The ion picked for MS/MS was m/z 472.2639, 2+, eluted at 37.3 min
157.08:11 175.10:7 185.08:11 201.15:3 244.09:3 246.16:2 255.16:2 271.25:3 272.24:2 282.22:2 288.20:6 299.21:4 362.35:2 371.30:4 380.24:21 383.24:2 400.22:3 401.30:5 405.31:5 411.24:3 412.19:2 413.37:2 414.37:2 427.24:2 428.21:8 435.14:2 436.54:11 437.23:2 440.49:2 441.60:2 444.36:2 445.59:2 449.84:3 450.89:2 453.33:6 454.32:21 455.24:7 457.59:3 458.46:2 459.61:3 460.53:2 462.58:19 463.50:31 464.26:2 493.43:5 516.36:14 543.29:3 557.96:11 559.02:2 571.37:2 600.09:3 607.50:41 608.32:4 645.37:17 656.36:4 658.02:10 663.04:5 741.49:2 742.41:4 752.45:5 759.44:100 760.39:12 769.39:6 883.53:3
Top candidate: ALNEDLIR
Estimated confidence: 0.99
Chemical formula: C40H70N12O14 | Theoretical neutral mass: 942.5134 Da | Share of listed intensity explained: 56% | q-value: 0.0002 | From protein: Transcription initiation factor IIB (tfb5, D4GYB5) | Neutral mass: 942.513 Da | Order not shown by the fragments: A1-L2
Interpreted peaks: 157.08 y1-H2O or a2 | 175.10 y1 | 185.08 b2 | 288.20 y2 | 299.21 b3 | 380.24 y6++ | 383.24 y3-H2O | 400.22 a4 | 401.30 y3 | 411.24 b4-NH3 | 428.21 b4 | 463.50 parent-H2O++ | 516.36 y4 | 543.29 b5 | 645.37 y5 | 656.36 b6 | 742.41 y6-NH3 | 752.45 b7-NH3 | 759.44 y6 | 760.39 y6 iso1 | 769.39 b7

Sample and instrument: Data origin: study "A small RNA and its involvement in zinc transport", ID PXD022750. The sample was prepared from Haloferax volcanii. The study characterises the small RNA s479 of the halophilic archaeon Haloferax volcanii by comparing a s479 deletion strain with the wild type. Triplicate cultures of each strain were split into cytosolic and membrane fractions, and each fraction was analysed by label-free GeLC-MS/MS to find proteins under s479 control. Recorded for this sample: strain: H66; genotype: wild type; material: cells; extract: cytosolic fraction; medium: Hv-Ca medium with uracil; time: exponential phase (OD650 0.6-0.74). Protease used: trypsin. The peptide ions were fragmented by CID; the mass spectrometer was LTQ Orbitrap Velos. Low-resolution MS/MS; allow 0.5 m/z on fragment masses.